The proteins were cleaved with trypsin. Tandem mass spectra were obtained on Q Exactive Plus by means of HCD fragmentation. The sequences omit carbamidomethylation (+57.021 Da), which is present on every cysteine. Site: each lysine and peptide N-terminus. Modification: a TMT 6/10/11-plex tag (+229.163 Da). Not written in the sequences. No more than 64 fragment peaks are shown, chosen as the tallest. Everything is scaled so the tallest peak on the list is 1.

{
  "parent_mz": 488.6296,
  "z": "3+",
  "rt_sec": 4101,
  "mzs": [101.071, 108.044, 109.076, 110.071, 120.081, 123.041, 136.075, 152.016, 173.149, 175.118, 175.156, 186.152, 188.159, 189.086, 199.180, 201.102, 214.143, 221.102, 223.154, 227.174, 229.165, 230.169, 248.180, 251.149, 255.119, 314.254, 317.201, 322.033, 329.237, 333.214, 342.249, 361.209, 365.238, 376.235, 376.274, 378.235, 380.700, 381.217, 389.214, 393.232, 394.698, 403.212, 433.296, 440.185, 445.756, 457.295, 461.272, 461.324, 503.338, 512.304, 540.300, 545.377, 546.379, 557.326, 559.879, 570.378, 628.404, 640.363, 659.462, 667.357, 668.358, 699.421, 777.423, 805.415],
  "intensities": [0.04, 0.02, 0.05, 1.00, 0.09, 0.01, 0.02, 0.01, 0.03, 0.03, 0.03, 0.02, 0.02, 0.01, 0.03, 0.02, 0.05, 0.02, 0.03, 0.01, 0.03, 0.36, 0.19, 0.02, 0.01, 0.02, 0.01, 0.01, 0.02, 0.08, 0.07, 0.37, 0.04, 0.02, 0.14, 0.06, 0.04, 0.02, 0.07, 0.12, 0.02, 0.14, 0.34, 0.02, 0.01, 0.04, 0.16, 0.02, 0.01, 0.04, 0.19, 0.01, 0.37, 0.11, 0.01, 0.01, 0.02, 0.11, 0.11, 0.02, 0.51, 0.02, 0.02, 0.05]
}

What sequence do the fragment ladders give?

The precursor sits at m/z 488.6296 with charge 3+, so the neutral mass is 1462.867 Da.

Take water plus a proton (19.018) as the start and read the y series from the C-terminus:
y1 376.274: +357.256 = K(+229.16)
y2 433.296: +57.022 = G
y3 546.379: +113.083 = L/I
y4 659.462: +113.083 = L/I
MH+ minus the last y ion: 804.41 = a gap of unknown composition

Here is the b series, read from the N-terminus and starting from a proton (1.007):
b1 393.232: +392.225 = Y with the terminal +229.16
b2 540.300: +147.068 = F
b3 668.358: +128.058 = Q
b4 805.415: +137.057 = H

matched_peptide = YFQHLLGK; calculated_mass = 1462.870 Da. Caveat: nothing in these steps tells L from I.

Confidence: high, 99%
Annotated peaks: 376.274 (y1) | 433.296 (y2) | 546.379 (y3) | 659.462 (y4) | 393.232 (b1) | 540.300 (b2) | 668.358 (b3) | 805.415 (b4) | 403.212 (b4++) | 394.698 (b4-NH3++) | 365.238 (a1) | 512.304 (a2) | 640.363 (a3) | 777.423 (a4) | 199.180 (int LL-CO) | 223.154 (int HL-CO) | 227.174 (int LL) | 251.149 (int HL) | 101.071 (imm(Q)) | 110.071 (imm(H)) | 120.081 (imm(F)) | 136.075 (imm(Y)) | 230.169 (cleaved tag)